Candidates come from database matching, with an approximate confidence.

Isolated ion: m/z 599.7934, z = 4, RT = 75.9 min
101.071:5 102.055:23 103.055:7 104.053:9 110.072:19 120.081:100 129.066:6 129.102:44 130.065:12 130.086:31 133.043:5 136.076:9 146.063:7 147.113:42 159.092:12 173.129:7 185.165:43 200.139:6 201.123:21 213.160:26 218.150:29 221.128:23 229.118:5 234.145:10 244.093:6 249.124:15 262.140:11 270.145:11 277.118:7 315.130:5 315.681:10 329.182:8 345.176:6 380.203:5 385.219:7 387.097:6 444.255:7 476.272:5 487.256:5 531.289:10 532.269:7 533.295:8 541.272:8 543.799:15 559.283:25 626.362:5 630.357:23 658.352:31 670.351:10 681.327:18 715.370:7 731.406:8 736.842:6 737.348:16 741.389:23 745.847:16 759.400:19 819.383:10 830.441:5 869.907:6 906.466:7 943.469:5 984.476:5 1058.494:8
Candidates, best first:
1. DLRSSVTFEC[Carbamidomethyl]DLGREVANEAK 99%
Elemental formula: C99H162N30O37S; Calculated monoisotopic mass: 2395.1438 Da; Intensity explained: 68%; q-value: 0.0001; From protein: Polymeric immunoglobulin receptor (Pigr, O70570); Location: 248-268; Neutral mass: 2395.144 Da; Residues whose order the peaks leave open: D1-L2, C10-D11, G13-V16, A17-E19
Peak assignments: 147.11 = y1, 218.15 = y2, 532.27 = y5, 487.26 = y9++, 543.80 = y10++, 681.33 = y12++, 745.85 = y13++, 819.38 = y14++, 869.91 = y15++, 229.12 = b2, 385.22 = b3, 559.28 = b5, 658.35 = b6, 759.40 = b7, 380.20 = b7++, 906.47 = b8, 129.10 = y1-H2O, 130.09 = y1-NH3, 200.14 = y2-H2O, 329.18 = y3-H2O, 736.84 = y13-H2O++, 541.27 = b5-H2O, 741.39 = b7-H2O, 201.12 = a2, 531.29 = a5, 630.36 = a6, 731.41 = a7, 221.13 = int(TF-CO), 244.09 = int(NE), 249.12 = int(TF), 277.12 = int(FE), 315.13 = int(ANE), 444.26 = int(LRSS), 102.06 = immonium E, 120.08 = immonium F, 133.04 = immonium C(cam)
Apparently also in the isolation window: VLISSLQDC[Carbamidomethyl]LHGIESK, charge 3, m/z 600.32; its peaks: 213.16 = b2, 234.15 = y2, 476.27 = y4, 533.30 = y5, 670.35 = y6, 943.47 = y8, 1058.49 = y9

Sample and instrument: This one is from Mus musculus. Digestion: trypsin. MS2 fragmentation method: HCD.